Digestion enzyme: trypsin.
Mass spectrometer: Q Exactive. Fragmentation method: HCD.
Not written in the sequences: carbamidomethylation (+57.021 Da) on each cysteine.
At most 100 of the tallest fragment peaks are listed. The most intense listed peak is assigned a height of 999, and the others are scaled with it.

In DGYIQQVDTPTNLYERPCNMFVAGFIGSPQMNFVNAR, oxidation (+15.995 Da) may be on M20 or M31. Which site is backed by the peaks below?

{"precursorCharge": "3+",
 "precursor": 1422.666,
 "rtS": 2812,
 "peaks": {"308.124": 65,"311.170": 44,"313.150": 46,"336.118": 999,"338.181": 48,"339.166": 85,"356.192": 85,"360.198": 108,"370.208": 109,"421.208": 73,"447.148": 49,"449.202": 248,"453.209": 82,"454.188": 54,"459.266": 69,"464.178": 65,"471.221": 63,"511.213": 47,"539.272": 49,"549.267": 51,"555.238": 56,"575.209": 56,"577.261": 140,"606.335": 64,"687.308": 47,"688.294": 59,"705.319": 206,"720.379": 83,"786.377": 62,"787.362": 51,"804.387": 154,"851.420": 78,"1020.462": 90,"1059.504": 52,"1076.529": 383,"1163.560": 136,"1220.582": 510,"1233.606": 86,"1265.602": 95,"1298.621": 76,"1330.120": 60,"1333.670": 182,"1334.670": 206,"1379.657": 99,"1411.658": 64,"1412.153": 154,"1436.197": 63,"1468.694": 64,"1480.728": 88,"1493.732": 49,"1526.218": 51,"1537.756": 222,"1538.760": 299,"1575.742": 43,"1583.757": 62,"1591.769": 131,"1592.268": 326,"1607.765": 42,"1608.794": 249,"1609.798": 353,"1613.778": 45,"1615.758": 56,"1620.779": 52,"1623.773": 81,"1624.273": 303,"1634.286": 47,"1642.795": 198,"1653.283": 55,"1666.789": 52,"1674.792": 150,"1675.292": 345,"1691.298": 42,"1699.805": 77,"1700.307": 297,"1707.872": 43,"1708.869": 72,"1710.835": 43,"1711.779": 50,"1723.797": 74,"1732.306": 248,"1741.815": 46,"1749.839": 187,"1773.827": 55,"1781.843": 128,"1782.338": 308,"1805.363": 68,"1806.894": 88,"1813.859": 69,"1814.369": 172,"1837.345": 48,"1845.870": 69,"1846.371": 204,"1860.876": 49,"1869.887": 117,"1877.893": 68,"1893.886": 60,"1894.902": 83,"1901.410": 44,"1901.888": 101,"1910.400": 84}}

Modified at M20: DGYIQQVDTPTNLYERPCNM(+15.99)FVAGFIGSPQMNFVNAR. M20 fits y9 at 1076.529, y11 at 1220.582 and y15 at 1608.794; the alternative, M31, fails to.

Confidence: 0.99
Fragment ions: 336.118 b3; 1220.582 y11; 1076.529 y9; 1609.798 y15 isotope; 1624.273 y28²⁺ isotope; 1538.760 y14 isotope; 1608.794 y15; 449.202 b4; 1537.756 y14; 705.319 b6; 1334.670 y12 isotope; 1333.670 y12; 804.387 b7; 577.261 b5; 1163.560 y10; 1591.769 y15-NH3; 370.208 internal IQQ; 360.198 y3; 1020.462 b9; 1480.728 y13; 356.192 internal QQV; 720.379 y6; 1894.902 b16 isotope; 1623.773 y28²⁺; 851.420 y7; 421.208 a4; 1708.869 y16 isotope; 459.266 y4; 308.124 a3; 606.335 y5; 471.221 internal QQVD; 786.377 b7-H2O; 1893.886 b16; 688.294 b6-NH3; 1059.504 y9-NH3; 787.362 b7-NH3; 549.267 a5; 687.308 b6-H2O; 313.150 internal PTN; 1707.872 y16